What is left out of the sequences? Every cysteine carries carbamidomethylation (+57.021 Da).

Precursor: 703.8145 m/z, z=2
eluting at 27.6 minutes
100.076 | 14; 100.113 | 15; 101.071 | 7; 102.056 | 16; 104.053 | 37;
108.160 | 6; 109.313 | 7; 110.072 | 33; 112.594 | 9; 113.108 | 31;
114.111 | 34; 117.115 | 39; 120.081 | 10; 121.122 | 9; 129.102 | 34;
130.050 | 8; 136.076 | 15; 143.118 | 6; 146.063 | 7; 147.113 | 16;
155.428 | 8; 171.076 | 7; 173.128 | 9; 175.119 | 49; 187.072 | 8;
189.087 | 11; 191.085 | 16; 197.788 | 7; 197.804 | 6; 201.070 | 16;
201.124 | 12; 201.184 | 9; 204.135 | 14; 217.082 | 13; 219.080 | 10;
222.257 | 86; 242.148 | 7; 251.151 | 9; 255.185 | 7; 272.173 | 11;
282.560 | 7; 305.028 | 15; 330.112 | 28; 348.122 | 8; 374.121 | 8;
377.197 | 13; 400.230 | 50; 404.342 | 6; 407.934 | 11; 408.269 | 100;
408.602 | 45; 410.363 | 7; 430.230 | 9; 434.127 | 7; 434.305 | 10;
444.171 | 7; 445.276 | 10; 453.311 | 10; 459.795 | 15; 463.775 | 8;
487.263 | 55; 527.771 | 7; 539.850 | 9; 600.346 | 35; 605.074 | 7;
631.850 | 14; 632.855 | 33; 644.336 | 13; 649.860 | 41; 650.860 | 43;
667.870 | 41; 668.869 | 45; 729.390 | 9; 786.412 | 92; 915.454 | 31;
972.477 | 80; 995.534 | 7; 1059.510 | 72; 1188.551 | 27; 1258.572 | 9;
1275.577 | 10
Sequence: MSESGEGEISPQR
Assignment confidence: 0.99
Mods: none; Chemical formula: C55H91N17O24S; Calculated monoisotopic mass: 1405.6144 Da; Mass error: +0.1 ppm; Order not shown by the fragments: P11-Q12
Explained peaks:
ion	m/z
y1+	175.119
y3+	400.230
y4+	487.263
y5+	600.346
y6+	729.390
y7+	786.412
y8+	915.454
y9+	972.477
y10+	1059.510
y11+	1188.551
y12+	1275.577
b2+	219.080
b3+	348.122
b2-H2O+	201.070
b3-H2O+	330.112
a2+	191.085
imm Q	101.071
imm E	102.056
imm M	104.053

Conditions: The biological source of the sample is Homo sapiens. Recorded for this sample: material: kidney tissue; method: LC-MS/MS, Q Exactive HF. Precursor fragmentation: HCD.